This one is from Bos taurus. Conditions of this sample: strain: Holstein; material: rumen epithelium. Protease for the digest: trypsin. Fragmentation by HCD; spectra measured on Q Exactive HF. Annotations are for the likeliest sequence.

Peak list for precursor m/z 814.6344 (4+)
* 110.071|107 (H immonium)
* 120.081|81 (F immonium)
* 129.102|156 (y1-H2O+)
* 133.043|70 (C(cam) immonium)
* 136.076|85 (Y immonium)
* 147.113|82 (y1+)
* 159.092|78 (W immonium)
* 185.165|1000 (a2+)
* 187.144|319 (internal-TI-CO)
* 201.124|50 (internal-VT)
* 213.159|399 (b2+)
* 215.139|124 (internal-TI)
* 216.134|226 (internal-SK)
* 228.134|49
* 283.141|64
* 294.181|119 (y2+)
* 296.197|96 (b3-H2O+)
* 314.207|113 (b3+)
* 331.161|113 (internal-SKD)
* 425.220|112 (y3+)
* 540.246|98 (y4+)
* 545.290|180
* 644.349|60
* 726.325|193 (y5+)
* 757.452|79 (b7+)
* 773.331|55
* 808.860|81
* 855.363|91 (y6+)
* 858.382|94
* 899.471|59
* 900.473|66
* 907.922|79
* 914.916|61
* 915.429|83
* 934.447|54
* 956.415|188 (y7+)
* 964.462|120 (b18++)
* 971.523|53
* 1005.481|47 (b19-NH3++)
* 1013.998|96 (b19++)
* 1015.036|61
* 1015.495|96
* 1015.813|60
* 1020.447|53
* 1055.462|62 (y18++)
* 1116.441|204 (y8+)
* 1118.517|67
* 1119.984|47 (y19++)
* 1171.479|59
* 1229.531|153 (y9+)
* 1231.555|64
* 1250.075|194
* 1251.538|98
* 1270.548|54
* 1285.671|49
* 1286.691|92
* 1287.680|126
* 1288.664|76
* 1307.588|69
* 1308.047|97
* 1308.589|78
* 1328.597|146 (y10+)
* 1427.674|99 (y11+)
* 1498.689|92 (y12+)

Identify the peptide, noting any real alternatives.
LVTISKDPYEAC[+57.0215]DGAHAVVIC[+57.0215]TEWDMFK
Conf.: 0.99
Alternative assignments: none found

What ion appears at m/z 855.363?
m/z 855.363 is labelled y6+, which refers to the last 6 residues (EWDMFK), charge 1+.

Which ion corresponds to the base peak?
m/z 185.165 is identified as a2+, representing the first 2 residues (LV), charge 1+, minus CO.

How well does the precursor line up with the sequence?
theoretical_mz=814.6344; error=0.0 ppm.